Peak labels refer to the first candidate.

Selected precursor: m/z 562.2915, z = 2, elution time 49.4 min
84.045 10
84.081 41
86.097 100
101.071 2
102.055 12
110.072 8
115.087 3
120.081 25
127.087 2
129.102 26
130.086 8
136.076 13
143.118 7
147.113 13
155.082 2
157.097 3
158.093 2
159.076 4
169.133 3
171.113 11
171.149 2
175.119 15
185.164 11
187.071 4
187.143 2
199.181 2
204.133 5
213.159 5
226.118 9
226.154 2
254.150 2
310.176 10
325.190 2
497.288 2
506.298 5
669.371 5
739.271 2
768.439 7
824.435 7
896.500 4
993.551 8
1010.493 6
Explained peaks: 147.113: y1, 310.176: y2, 506.298: y4, 824.435: y8, 1010.493: y10, 171.113: b2, 129.102: y1-H2O, 130.086: y1-NH3, 143.118: a2, 127.087: internal GP-CO, 155.082: internal GP, 159.076: internal GE-CO, 187.071: internal GE, 254.150: internal GPV, 84.045: imm(E-H2O), 84.081: imm(K-NH3), 86.097: imm(L/I), 102.055: imm(E), 120.081: imm(F), 136.076: imm(Y)
Top hit: IGEGGFGPVYK - 50% / LGEGGFGPVYK - 50%
The I/L forms fit the peaks equally well.
Neutral mass: 1122.568 Da

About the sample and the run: Origin (species): Arabidopsis thaliana. Experimental condition: strain: Col-0; material: roots; treatment: naphthyl acetic acid; dose: 5 µM; time: 3 days after treatment (17 days growth); medium: 0.3x Murashige and Skoog, 1% sucrose, liquid; extract: anti-GFP co-immunoprecipitation of crosslinked microsomes. Cleaved with trypsin. Instrument | Q Exactive.